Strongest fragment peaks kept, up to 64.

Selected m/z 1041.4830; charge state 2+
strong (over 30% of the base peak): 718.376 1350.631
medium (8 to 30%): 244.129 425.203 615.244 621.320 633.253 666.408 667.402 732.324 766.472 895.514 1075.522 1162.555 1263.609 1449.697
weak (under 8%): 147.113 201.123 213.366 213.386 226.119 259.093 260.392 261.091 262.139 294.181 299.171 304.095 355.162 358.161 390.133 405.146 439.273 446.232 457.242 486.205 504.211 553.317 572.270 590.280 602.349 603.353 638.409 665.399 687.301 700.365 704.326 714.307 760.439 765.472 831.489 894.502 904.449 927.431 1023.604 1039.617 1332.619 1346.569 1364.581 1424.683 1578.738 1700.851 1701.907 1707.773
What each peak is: 147.113 -> y1 | 262.139 -> y2 | 425.203 -> y3 | 621.320 -> y5 | 718.376 -> y6 | 904.449 -> y7 | 1075.522 -> y9 | 1162.555 -> y10 | 1263.609 -> y11 | 1350.631 -> y12 | 1449.697 -> y13 | 1578.738 -> y14 | 1707.773 -> y15 | 244.129 -> b3 | 504.211 -> b5 | 633.253 -> b6 | 732.324 -> b7 | 1364.581 -> b13 | 700.365 -> y6-H2O | 1332.619 -> y12-H2O | 226.119 -> b3-H2O | 486.205 -> b5-H2O | 615.244 -> b6-H2O | 714.307 -> b7-H2O | 1346.569 -> b13-H2O | 704.326 -> a7 | 259.093 -> internal EE | 261.091 -> internal ME | 294.181 -> internal PPV | 358.161 -> internal EEV | 390.133 -> internal MEE | 405.146 -> internal GSME | 457.242 -> internal PPVY | 572.270 -> internal PPVYD
Top hit: VGSMEEVSTSGNWPPVYDK, confident
Modified residues: none
Molecular formula: C91H136N22O32S
Observed mass: 2080.951 Da

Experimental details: Organism of origin: Maribacter sp. MAR_2009_72. Conditions of this sample: strain: MAR_2009_72 (DSM 29384); material: cells; medium: HaHa_100V with 0.3 g/L casamino acids; treatment: galactose; dose: 2 g/L; time: harvest at OD600 0.25. Cleavage enzyme: trypsin. Fragmentation by HCD; spectra measured on Q Exactive HF.